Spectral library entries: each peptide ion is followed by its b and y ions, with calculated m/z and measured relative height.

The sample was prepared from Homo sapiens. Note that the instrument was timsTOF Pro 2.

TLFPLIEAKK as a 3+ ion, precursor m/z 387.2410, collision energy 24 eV
215.14[62] <b2>
275.21[39] <y2>
346.24[43] <y3>
362.21[33] <b3>
399.76[99] <y7 2+>
459.26[61] <b4>
473.29[64] <y8 2+>
475.29[98] <y4>
588.37[100] <y5>
685.43[21] <b6>
701.46[69] <y6>
798.51[29] <y7>

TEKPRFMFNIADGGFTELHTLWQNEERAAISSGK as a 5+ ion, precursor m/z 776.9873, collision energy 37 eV
395.23[100] <y8 2+>
491.28[40] <y5>
519.27[22] <b8 2+>
576.29[54] <b9 2+>
581.30[85] <y11 2+>
612.35[54] <b5>
632.83[85] <b10 2+>
645.33[61] <y12 2+>
668.35[63] <b11 2+>
725.86[45] <b12 2+>
754.37[80] <b13 2+>
789.46[50] <y8>
794.91[77] <y14 2+>
845.43[77] <y15 2+>
890.46[43] <b7>
913.96[68] <y16 2+>
970.50[40] <y17 2+>
1028.00[54] <b18 2+>
1037.52[50] <b8>
1085.55[63] <y19 2+>
1151.57[62] <b9>
1159.08[68] <y20 2+>
1161.59[48] <y11>
1203.60[51] <b21 2+>
1309.14[49] <y24 2+>

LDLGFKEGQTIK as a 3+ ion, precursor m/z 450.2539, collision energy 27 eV
229.12[26] <b2>
260.20[19] <y2>
361.24[29] <y3>
402.23[40] <y7 2+>
475.77[32] <y8 2+>
489.30[22] <y4>
494.76[23] <b9 2+>
504.28[41] <y9 2+>
545.28[21] <b10 2+>
546.32[38] <y5>
560.82[83] <y10 2+>
601.82[14] <b11 2+>
618.34[100] <y11 2+>
674.39[22] <b6>
675.37[49] <y6>
803.46[22] <y7>
950.53[35] <y8>
1007.55[18] <y9>
1089.56[18] <b10>

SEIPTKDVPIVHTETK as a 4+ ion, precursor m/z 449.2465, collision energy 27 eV
217.08[97] <b2>
377.20[39] <y3>
462.76[100] <y8 2+>
478.25[58] <y4>
512.30[60] <y9 2+>
528.27[59] <b5>
615.31[47] <y5>
633.86[85] <y11 2+>
714.38[34] <y6>
771.39[73] <b7>
827.46[50] <y7>
924.51[45] <y8>

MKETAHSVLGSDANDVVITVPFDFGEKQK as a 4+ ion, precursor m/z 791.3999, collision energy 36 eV
393.18[63] <b7 2+>
442.72[80] <b8 2+>
499.26[87] <b9 2+>
548.28[100] <y9 2+>
597.81[83] <y10 2+>
628.80[44] <b12 2+>
648.34[66] <y11 2+>
704.88[68] <y12 2+>
721.34[65] <b14 2+>
736.40[52] <y6>
754.41[50] <y13 2+>
778.85[15] <b15 2+>
785.36[63] <b7>
828.39[68] <b16 2+>
877.92[53] <b17 2+>
884.43[7] <b8>
934.46[51] <b18 2+>
984.99[76] <b19 2+>
997.51[52] <b9>
998.49[50] <y8>
1011.51[61] <y18 2+>
1095.55[26] <y9>
1441.67[6] <b14>

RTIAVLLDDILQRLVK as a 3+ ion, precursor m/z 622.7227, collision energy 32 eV
246.18[54] <y2>
435.30[78] <y7 2+>
442.28[65] <b4>
492.81[100] <y8 2+>
499.29[51] <b9 2+>
515.37[29] <y4>
541.35[54] <b5>
643.42[68] <y5>
654.43[39] <b6>
663.41[50] <y11 2+>
754.45[79] <b13 2+>
756.51[83] <y6>
810.99[55] <b14 2+>
860.53[57] <b15 2+>
869.59[8] <y7>
882.54[25] <b8>
984.62[46] <y8>
997.57[34] <b9>
1099.65[57] <y9>
1110.65[29] <b10>
1212.73[32] <y10>